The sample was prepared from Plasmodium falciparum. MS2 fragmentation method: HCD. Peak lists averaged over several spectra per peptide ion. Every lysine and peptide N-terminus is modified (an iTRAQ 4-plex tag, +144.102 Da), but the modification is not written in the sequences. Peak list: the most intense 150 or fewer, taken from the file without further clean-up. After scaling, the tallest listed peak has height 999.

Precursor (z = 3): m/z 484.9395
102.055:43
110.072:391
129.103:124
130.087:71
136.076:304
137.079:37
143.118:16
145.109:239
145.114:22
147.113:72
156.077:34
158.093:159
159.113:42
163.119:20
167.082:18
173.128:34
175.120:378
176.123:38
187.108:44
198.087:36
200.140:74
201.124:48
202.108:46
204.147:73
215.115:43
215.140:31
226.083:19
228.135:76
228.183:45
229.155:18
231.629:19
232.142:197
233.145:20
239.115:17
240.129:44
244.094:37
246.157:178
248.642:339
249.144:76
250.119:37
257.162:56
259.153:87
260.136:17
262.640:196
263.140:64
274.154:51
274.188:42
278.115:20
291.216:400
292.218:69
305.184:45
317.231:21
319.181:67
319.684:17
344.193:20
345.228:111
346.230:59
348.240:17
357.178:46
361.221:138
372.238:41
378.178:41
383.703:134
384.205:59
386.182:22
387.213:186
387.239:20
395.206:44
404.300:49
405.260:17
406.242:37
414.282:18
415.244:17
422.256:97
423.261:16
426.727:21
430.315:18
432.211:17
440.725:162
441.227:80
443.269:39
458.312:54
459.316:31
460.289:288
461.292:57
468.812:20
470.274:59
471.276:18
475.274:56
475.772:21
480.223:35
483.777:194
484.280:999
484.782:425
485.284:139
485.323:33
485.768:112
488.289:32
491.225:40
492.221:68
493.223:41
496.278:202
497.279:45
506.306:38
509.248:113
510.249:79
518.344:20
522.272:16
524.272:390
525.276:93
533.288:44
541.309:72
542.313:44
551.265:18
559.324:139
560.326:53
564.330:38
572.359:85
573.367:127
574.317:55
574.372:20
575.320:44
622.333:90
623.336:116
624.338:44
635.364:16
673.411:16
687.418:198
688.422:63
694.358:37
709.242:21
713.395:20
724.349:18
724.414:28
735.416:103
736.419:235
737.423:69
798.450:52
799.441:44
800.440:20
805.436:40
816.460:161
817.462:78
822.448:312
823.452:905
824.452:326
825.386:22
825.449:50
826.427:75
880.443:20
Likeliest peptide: NQHLENIVSVR (near certain)
Modified residues: only the fixed ones; Elemental formula: C59[13C]3H105N20[15N]O19; Monoisotopic mass: 1451.7967 Da
Fragment ions: y1 (175.12) | y2 (274.19) | y3 (361.22) | y4 (460.29) | y6 (687.42) | y7 (816.46) | b1 (259.15) | b2 (387.21) | b3 (524.27) | b3²⁺ (262.64) | b4²⁺ (319.18) | b5²⁺ (383.70) | b6 (880.44) | b6²⁺ (440.73) | y1-NH3 (158.09) | y2-NH3 (257.16) | y3-NH3 (344.19) | y7-H2O (798.45) | y7-NH3 (799.44) | b6-NH3²⁺ (432.21) | a3 (496.28) | int. LEN (357.18) | E immonium (102.06) | H immonium (110.07) | intact tag (145.11) | y1 isotope (176.12) | b3²⁺ isotope (263.14) | b4²⁺ isotope (319.68) | b5²⁺ isotope (384.21) | b6²⁺ isotope (441.23) | y4 isotope (461.29) | a3 isotope (497.28) | b3 isotope (525.28) | y6 isotope (688.42) | y7-NH3 isotope (800.44) | y7 isotope (817.46)